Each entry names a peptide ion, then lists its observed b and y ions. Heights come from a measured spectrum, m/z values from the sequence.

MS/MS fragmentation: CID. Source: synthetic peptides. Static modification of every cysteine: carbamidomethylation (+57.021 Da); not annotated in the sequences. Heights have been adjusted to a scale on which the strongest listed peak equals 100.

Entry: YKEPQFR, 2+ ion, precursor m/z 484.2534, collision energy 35
292.166 [33] = b2;
322.187 [1] = y2;
402.722 [22] = y6(2+);
421.208 [39] = b3;
547.299 [83] = y4;
676.341 [100] = y5;
793.388 [1] = b6

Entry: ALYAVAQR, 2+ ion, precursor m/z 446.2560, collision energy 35
175.119 [7] = y1;
185.128 [25] = b2;
303.178 [27] = y2;
348.192 [25] = b3;
354.195 [68] = y6(2+);
374.215 [64] = y3;
410.737 [3] = y7(2+);
419.229 [36] = b4;
473.283 [53] = y4;
518.297 [43] = b5;
544.320 [50] = y5;
589.334 [16] = b6;
707.383 [100] = y6;
717.393 [11] = b7

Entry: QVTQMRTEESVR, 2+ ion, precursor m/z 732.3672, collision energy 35
228.134 [3] = b2;
274.187 [6] = y2;
329.182 [4] = b3;
361.219 [78] = y3;
438.730 [3] = y7(2+);
457.241 [1] = b4;
490.262 [90] = y4;
504.251 [3] = y8(2+);
568.280 [10] = y9(2+);
588.281 [3] = b5;
595.777 [3] = b10(2+);
618.804 [10] = y10(2+);
619.305 [22] = y5;
645.311 [3] = b11(2+);
668.338 [22] = y11(2+);
720.352 [43] = y6;
744.382 [9] = b6;
845.430 [6] = b7;
876.453 [6] = y7;
974.472 [91] = b8;
1007.494 [1] = y8;
1103.515 [100] = b9;
1190.547 [16] = b10;
1236.600 [3] = y10;
1289.615 [57] = b11